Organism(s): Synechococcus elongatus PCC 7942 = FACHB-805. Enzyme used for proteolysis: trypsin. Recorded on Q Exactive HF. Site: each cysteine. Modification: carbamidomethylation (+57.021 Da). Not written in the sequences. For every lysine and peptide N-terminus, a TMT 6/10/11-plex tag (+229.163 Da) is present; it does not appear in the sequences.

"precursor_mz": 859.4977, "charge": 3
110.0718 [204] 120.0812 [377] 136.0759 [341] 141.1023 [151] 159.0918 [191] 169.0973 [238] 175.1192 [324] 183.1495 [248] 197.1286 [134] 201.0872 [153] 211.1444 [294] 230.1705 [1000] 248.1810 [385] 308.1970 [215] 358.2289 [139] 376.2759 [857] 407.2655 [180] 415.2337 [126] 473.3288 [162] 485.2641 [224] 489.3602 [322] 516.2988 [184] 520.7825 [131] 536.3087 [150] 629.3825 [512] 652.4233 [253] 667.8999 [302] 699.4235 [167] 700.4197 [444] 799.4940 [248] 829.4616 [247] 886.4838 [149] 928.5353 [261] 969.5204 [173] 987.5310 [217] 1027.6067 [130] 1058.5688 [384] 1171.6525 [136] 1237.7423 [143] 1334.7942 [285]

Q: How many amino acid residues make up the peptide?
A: The peptide is 20 residues long.

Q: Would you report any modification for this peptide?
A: The answer is no.

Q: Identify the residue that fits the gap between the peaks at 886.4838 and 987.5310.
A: The spacing comes out at 101.0472. That corresponds to threonine (T), residue mass 101.0477.

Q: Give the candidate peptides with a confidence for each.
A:
- QTGIAEGTAIAPPLVEFYLK	99%

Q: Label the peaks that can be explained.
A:
376.2759,y(1)
489.3602,y(2)
652.4233,y(3)
799.4940,y(4)
928.5353,y(5)
1027.6067,y(6)
1237.7423,y(8)
1334.7942,y(9)
667.8999,y(9)++
358.2289,b(1)
516.2988,b(3)
629.3825,b(4)
700.4197,b(5)
829.4616,b(6)
886.4838,b(7)
987.5310,b(8)
1058.5688,b(9)
1171.6525,b(10)
969.5204,b(8)-H2O
141.1023,internal AP-CO
169.0973,internal AP
183.1495,internal PL-CO
201.0872,internal AE
211.1444,internal PL
308.1970,internal PPL
407.2655,internal PPLV
536.3087,internal PPLVE
120.0812,imm. F
136.0759,imm. Y
230.1705,cleaved tag

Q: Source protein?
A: Phosphoribosylaminoimidazole-succinocarboxamide synthase (purC, Q31PR2), residues 102 to 121; the same sequence is also encoded elsewhere (other genes: 1).